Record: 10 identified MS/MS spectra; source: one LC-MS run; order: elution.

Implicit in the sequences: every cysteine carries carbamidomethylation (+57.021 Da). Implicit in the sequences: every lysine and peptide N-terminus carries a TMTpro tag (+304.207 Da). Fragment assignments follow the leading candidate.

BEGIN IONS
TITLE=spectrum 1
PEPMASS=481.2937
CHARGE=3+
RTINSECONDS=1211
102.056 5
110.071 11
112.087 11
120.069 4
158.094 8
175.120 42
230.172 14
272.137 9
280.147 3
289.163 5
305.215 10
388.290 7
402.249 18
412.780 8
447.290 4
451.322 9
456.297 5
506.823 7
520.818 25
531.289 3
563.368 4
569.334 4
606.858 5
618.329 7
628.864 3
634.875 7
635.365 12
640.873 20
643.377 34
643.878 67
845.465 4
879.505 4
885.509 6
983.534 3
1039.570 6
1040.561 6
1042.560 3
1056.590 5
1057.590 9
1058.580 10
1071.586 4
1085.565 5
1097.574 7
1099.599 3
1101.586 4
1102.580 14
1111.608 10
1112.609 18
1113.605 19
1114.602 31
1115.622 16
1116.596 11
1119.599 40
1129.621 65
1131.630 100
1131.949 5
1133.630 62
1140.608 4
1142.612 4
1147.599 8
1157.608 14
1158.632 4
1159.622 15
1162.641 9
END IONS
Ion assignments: 175.120 y1 | 520.818 b4²⁺ | 402.249 y3 | 112.087 R-NH3 immonium | 305.215 whole tag | 272.137 y2-NH3 | 158.094 y1-NH3 | 412.780 b2²⁺ | 618.329 y5 | 456.297 b3²⁺ | 289.163 y2 | 102.056 E immonium | 447.290 b3-H2O²⁺ | 531.289 y4
Possible sequences:
* SKSEINR	90%
Elemental formula: C49[13C]14H110N14[15N]4O19 | Theoretical neutral mass: 1440.8546 Da | Error: +3.3 ppm | Cleavages seen: 5 of 6 | Taxon: Mus musculus

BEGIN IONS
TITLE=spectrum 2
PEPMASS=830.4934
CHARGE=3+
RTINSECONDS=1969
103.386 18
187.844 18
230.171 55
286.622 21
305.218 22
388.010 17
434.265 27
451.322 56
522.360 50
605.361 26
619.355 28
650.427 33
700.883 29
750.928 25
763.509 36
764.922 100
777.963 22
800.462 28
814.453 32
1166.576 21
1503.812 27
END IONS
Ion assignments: 764.922 b7²⁺ | 451.322 y1 | 522.360 y2 | 763.509 y4 | 650.427 y3 | 814.453 b8²⁺ | 700.883 b6²⁺ | 619.355 b5²⁺ | 434.265 b1 | 305.218 whole tag
Possible sequences:
* ENKEQYQVVIQAK	99%
Elemental formula: C93[13C]21H188N22[15N]6O32 | Theoretical neutral mass: 2488.4471 Da | Error: +4.5 ppm | Cleavages seen: 9 of 12

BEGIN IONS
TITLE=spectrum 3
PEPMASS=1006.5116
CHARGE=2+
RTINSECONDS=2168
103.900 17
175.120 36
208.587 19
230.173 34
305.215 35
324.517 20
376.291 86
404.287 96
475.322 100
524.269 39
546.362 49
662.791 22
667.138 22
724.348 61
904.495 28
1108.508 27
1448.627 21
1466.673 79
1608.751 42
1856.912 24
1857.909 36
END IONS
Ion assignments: 475.322 b2 | 404.287 b1 | 376.291 a1 | 1466.673 y13 | 724.348 y5 | 546.362 b3 | 1608.751 y15 | 524.269 y3 | 175.120 y1 | 305.215 whole tag | 904.495 b7 | 1108.508 y9 | 1448.627 y13-H2O
Possible sequences:
* VAAPSSSPSAEAEYWR	90%
Elemental formula: C83[13C]7H135N21[15N]2O29 | Theoretical neutral mass: 2010.9972 Da | Error: +5.7 ppm | Cleavages seen: 7 of 15 | Taxon: Mus musculus

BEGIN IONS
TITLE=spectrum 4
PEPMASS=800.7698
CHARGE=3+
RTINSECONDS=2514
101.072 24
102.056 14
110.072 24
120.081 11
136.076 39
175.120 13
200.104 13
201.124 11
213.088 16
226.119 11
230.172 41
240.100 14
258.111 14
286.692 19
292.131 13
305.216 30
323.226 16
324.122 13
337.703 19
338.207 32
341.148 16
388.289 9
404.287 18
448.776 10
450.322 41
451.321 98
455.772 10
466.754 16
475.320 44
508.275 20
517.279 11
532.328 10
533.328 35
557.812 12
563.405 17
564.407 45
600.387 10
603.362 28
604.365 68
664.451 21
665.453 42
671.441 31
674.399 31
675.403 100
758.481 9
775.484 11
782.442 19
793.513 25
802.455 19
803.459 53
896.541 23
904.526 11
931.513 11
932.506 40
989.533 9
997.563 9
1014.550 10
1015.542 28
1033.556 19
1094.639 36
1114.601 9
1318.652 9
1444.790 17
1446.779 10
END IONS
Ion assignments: 475.320 b2 | 1094.639 y11 | 671.441 b4 | 305.216 whole tag | 101.072 Q immonium | 896.541 y9 | 782.442 y8-NH3 | 102.056 E immonium | 175.120 y1 | 600.387 y6 | 448.776 y9²⁺ | 997.563 y10 | 758.481 b5
Possible sequences:
* GLPVSCTAESPTPQALAAGIR	90%
Elemental formula: C97[13C]7H175N27[15N]2O33S | Theoretical neutral mass: 2399.2803 Da | Error: +3.0 ppm | Cleavages seen: 8 of 20 | Taxon: Mus musculus
Probably mixed in: VEAAQETVADYQQTIK [z=3] - 451.321 y1 | 533.328 b2 | 564.407 y2 | 604.365 b3 | 665.453 y3 | 675.403 b4 | 793.513 y4 | 803.459 b5 | 932.506 b6 | 1033.556 b7

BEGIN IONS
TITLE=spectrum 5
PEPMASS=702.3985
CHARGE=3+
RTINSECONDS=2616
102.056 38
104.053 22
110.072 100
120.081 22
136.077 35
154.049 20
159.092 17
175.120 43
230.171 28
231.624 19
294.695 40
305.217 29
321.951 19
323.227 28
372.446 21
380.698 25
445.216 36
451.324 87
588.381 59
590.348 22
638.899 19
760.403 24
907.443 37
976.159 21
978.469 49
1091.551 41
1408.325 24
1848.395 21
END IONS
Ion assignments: 110.072 H immonium | 451.324 y1 | 588.381 y2 | 978.469 b7 | 1091.551 b8 | 294.695 y2²⁺ | 102.056 E immonium | 907.443 b6 | 305.217 whole tag
Possible sequences:
* DAEGTEALIAELHK	90%
Elemental formula: C80[13C]14H155N19[15N]4O30 | Theoretical neutral mass: 2104.1661 Da | Error: +3.6 ppm | Cleavages seen: 5 of 13 | Taxon: Mus musculus

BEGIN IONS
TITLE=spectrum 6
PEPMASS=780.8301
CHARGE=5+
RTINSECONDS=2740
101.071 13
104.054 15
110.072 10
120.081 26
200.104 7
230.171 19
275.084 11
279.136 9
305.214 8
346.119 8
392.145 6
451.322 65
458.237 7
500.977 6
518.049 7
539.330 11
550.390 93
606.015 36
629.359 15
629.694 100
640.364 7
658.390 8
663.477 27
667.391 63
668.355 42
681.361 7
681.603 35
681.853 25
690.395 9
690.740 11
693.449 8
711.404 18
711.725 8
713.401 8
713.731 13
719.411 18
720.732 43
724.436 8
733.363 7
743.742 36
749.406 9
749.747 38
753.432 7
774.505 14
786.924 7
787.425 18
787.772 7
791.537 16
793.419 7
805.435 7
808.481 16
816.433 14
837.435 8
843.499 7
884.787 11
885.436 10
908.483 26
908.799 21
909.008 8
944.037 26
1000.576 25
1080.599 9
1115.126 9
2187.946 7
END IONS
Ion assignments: 629.694 b9³⁺ | 550.390 y2 | 451.322 y1 | 667.391 b10³⁺ | 720.732 b11³⁺ | 749.747 b12³⁺ | 606.015 b8³⁺ | 663.477 y3 | 944.037 b9²⁺ | 1000.576 b10²⁺ | 808.481 b6²⁺ | 791.537 y4 | 104.054 M immonium | 774.505 y4-NH3 | 101.071 Q immonium | 884.787 b15³⁺ | 539.330 b6³⁺ | 275.084 int. CN | 1080.599 b11²⁺ | 693.449 b4²⁺ | 346.119 int. CNA | 305.214 whole tag | 200.104 int. AQ | 753.432 y11-NH3²⁺ | 793.419 b13³⁺ | 500.977 b5³⁺
Possible sequences:
* KKTDDDAEAICSMCNALTTAQIVK	99%
Elemental formula: C141[13C]28H287N35[15N]8O53S3 | Theoretical neutral mass: 3899.0949 Da | Error: +4.9 ppm | Cleavages seen: 14 of 23 | Taxon: Mus musculus

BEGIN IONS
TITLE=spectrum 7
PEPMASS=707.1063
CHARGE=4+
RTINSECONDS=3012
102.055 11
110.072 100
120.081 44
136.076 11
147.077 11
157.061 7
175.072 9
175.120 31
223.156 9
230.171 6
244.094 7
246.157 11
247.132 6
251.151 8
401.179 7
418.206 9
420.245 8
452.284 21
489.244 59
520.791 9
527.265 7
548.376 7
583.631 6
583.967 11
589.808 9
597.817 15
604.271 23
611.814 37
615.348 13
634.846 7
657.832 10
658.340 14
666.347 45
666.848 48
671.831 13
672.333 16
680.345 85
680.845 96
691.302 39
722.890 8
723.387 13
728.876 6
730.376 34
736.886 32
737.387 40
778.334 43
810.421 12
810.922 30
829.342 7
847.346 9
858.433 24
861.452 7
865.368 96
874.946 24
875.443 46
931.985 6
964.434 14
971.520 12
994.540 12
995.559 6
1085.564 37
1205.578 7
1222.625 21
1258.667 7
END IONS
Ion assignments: 110.072 H immonium | 865.368 y8 | 680.845 b8²⁺ 13C | 680.345 b8²⁺ | 489.244 y4 | 875.443 b11²⁺ 13C | 120.081 F immonium | 778.334 y7 | 737.387 b9²⁺ 13C | 691.302 y6 | 611.814 b7²⁺ | 1085.564 b6 | 730.376 b3 | 736.886 b9²⁺ | 175.120 y1 | 874.946 b11²⁺ | 858.433 b4 | 604.271 y5 | 452.284 b1 | 1222.625 b7 | 672.333 b8-NH3²⁺ 13C | 964.434 y9 | 615.348 b2 | 671.831 b8-NH3²⁺ | 810.421 b10²⁺ | 971.520 b5 | 136.076 Y immonium | 102.055 E immonium | 147.077 int. SS-CO | 583.967 b11³⁺ 13C | 223.156 int. HI-CO | 175.072 int. SS | 418.206 y3 | 251.151 int. HI | 157.061 int. SS-H2O | 244.094 int. DQ | 527.265 int. HIFE | 401.179 y3-NH3 | 583.631 b11³⁺
Possible sequences:
* FYDQLNHHIFELVSSSDANER	99%
Elemental formula: C119[13C]7H186N32[15N]2O40 | Theoretical neutral mass: 2824.3741 Da | Error: +7.8 ppm | Cleavages seen: 19 of 20 | Taxon: Mus musculus

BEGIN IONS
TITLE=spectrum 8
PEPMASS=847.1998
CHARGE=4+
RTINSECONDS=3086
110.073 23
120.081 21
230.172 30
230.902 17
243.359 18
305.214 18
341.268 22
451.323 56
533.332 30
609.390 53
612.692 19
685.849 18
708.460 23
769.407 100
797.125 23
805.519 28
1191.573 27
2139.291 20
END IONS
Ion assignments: 451.323 y1 | 609.390 y3 | 533.332 b2 | 805.519 y5 | 1191.573 b8 | 708.460 y4 | 110.073 H immonium | 305.214 whole tag | 685.849 y22⁴⁺
Possible sequences:
* DIIEDEDGIAMPHQWLEGNLPVSAK	90%
Elemental formula: C138[13C]14H239N33[15N]4O47S | Theoretical neutral mass: 3384.7521 Da | Error: +5.3 ppm | Cleavages seen: 7 of 24 | Taxon: Mus musculus

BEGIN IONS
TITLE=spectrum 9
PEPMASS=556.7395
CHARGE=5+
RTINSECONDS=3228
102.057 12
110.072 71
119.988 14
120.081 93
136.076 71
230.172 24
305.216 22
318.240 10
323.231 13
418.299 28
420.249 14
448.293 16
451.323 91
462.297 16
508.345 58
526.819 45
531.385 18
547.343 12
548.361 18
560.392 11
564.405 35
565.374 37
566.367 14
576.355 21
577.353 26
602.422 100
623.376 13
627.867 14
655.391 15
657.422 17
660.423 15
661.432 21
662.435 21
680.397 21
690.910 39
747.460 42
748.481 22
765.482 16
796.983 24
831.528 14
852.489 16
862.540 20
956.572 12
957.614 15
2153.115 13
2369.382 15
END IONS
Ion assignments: 451.323 y1 | 110.072 H immonium | 508.345 y2 | 526.819 b4²⁺ | 747.460 b9²⁺ | 690.910 b8²⁺ | 577.353 b11³⁺ | 796.983 b10²⁺ | 305.216 whole tag | 576.355 b5²⁺ | 462.297 b3²⁺ | 655.391 b7²⁺ | 102.057 E immonium
Possible sequences:
* GKEEVASALVHILQSTGK	99%
Elemental formula: C105[13C]21H214N26[15N]6O36 | Theoretical neutral mass: 2778.6425 Da | Error: +6.7 ppm | Cleavages seen: 10 of 17 | Taxon: Mus musculus

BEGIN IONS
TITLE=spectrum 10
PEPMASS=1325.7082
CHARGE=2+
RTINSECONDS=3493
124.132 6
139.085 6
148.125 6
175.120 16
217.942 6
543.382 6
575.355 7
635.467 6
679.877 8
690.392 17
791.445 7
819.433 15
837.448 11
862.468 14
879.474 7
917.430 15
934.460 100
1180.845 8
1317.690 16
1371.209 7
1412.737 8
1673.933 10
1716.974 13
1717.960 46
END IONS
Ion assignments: 934.460 b5 | 690.392 b3 | 175.120 y1 | 819.433 b4 | 917.430 b5-NH3 | 879.474 y9
Possible sequences:
* NRDEDPTLLWQVFGSATGLAR	90%
Elemental formula: C111[13C]7H185N31[15N]2O36 | Theoretical neutral mass: 2649.3836 Da | Error: +6.9 ppm | Cleavages seen: 5 of 20 | Taxon: Mus musculus

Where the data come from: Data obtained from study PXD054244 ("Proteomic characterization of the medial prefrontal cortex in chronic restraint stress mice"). Sample species: Mus musculus. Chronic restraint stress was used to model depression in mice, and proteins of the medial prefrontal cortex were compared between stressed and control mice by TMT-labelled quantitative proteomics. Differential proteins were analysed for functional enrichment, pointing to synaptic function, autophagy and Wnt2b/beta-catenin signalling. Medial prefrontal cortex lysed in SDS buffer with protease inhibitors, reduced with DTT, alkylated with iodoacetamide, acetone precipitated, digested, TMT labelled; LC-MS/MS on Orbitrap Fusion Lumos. Sample details: material: medial prefrontal cortex. Cleaved with trypsin. These spectra were measured on Orbitrap Fusion Lumos.